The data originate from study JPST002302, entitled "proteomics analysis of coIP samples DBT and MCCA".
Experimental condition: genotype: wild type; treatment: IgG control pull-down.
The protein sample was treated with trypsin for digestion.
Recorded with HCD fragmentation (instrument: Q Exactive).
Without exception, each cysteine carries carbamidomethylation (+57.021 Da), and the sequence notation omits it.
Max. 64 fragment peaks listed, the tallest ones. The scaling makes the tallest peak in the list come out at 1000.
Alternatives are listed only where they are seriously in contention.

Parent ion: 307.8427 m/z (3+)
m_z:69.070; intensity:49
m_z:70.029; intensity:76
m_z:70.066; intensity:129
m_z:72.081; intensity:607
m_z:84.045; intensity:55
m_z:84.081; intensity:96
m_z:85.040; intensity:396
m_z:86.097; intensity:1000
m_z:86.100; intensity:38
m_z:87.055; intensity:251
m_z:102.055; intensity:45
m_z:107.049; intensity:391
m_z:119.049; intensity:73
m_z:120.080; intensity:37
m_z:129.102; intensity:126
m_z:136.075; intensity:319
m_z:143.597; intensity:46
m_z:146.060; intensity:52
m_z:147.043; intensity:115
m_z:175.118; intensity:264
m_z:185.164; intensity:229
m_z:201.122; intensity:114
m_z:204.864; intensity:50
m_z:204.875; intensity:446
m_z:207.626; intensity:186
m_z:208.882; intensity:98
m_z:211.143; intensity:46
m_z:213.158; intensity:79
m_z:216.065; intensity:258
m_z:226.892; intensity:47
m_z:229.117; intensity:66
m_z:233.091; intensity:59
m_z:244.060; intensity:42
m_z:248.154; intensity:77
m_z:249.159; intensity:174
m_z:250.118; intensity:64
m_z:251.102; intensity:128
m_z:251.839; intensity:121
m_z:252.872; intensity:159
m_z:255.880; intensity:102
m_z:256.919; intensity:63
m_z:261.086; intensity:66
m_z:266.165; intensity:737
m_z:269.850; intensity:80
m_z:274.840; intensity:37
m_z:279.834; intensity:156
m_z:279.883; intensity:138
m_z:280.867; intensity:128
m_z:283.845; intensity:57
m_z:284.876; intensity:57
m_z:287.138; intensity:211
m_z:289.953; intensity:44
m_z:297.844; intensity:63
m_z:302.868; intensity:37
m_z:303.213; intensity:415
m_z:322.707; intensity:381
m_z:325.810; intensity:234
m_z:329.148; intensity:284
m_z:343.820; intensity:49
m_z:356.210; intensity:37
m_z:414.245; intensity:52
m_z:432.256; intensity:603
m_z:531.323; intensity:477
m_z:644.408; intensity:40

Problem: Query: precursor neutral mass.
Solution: Subtract 1.00728 from the m/z and multiply the result by 3: 920.506 Da.

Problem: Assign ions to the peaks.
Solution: 72.081 is imm V, 84.045 is imm E-18, 84.081 is imm K-17, 86.097 is imm L/I, 87.055 is a1, 102.055 is imm E, 136.075 is imm Y, 143.597 is y2-17^2, 175.118 is y1, 185.164 is internal IV-28, 201.122 is internal VE-28, 207.626 is y3-18^2, 213.158 is internal IV, 229.117 is internal VE, 250.118 is a2, 261.086 is b2-17, 266.165 is y4^2, 303.213 is y2, 322.707 is y5^2, 414.245 is y3-18, 432.256 is y3, 531.323 is y4, 644.408 is y5

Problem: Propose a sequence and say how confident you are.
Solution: NYIVEKR
Assignment confidence: 0.99
Not ruled out: nothing close

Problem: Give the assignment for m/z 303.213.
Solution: m/z 303.213 is labelled y2, which refers to the last 2 residues (KR), charge 1+.

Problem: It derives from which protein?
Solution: Titin (Ttn, A2ASS6), residues 15906 to 15912; it is shared, with other genes numbering 1.

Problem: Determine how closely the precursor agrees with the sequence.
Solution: Referenced to the computed m/z of 307.8433, the error is -1.8 ppm.

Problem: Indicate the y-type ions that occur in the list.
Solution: y1, y2, y3, y4 and y5.